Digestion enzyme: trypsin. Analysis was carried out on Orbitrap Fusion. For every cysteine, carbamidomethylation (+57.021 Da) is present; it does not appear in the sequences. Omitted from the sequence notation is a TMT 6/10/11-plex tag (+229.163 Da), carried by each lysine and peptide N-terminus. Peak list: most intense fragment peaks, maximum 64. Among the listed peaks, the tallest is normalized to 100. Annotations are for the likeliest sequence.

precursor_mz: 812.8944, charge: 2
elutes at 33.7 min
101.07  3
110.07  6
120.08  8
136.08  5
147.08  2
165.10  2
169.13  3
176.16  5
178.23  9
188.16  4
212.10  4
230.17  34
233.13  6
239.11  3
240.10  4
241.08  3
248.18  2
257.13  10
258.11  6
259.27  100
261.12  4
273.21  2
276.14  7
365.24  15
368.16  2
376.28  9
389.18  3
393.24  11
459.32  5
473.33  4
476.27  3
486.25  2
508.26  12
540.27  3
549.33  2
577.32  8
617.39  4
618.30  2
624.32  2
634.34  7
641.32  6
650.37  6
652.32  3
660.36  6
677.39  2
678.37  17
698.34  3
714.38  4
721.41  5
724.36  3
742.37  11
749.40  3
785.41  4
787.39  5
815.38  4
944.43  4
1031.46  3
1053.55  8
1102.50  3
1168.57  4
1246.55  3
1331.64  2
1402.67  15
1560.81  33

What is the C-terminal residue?
K (lysine).

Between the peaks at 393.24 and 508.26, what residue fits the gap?
The spacing comes out at 115.02. That corresponds to aspartate (D), residue mass 115.03.

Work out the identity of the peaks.
136.08: imm(Y)
230.17: whole tag
365.24: a1
376.28: y1
393.24: b1
459.32: y2-CH4SO
508.26: b2
577.32: y3-NH3
617.39: y4-CH4SO
624.32: a4
652.32: b4
787.39: a5
815.38: b5
944.43: b6
1031.46: b7
1053.55: y8-CH4SO
1102.50: b8
1168.57: y9-CH4SO

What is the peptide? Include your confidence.
YDGSYESAM(ox)K (confidence 90%)

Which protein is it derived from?
Regulatory protein RecX (recX, O31575), residues 231 to 240.

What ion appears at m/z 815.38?
m/z 815.38 = b5; the first 5 residues (YDGSY), charge 1+.